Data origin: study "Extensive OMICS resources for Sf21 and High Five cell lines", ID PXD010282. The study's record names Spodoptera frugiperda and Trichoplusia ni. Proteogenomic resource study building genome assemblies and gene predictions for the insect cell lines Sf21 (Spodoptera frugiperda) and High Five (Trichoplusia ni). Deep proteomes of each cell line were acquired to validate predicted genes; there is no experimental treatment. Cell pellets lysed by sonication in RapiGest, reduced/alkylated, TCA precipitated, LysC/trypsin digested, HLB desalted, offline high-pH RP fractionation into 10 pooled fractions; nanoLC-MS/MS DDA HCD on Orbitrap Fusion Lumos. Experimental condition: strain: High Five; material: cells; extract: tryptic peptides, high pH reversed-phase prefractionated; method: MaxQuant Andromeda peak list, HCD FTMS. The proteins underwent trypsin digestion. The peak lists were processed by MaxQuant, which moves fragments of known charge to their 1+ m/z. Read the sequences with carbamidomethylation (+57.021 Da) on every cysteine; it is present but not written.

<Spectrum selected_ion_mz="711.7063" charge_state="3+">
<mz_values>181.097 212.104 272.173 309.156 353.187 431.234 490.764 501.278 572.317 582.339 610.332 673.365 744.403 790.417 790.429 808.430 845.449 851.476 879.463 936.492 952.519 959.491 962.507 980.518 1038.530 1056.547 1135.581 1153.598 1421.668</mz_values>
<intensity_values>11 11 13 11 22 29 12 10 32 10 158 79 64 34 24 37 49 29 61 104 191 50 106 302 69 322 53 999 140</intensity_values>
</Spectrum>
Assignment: ARDVPAPTATPPNTATATQPR (0.99)
Chemical formula: C90H149N29O31
Calculated monoisotopic mass: 2132.0974 Da
Error: -0.2 ppm
Cleavages seen: 12 of 20
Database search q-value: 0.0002
Precursor neutral mass: 2132.097 Da
Stretches of unproven order: A1-A6, P7-T8, T18-Q19, P20-R21
Peak identities: int. PN = 212.104, y(2) = 272.173, int. PPN = 309.156, b(9)-H2O 2+ = 431.234, b(10) 2+ = 490.764, y(4) = 501.278, y(5) = 572.317, a(6) = 582.339, b(6) = 610.332, y(6) = 673.365, y(7) = 744.403, b(8)-H2O = 790.417, b(8) = 808.430, y(8) = 845.449, a(9) = 851.476, b(9) = 879.463, a(10) = 952.519, y(9) = 959.491, b(10)-H2O = 962.507, b(10) = 980.518, y(10)-H2O = 1038.530, y(10) = 1056.547, y(11)-H2O = 1135.581, y(11) = 1153.598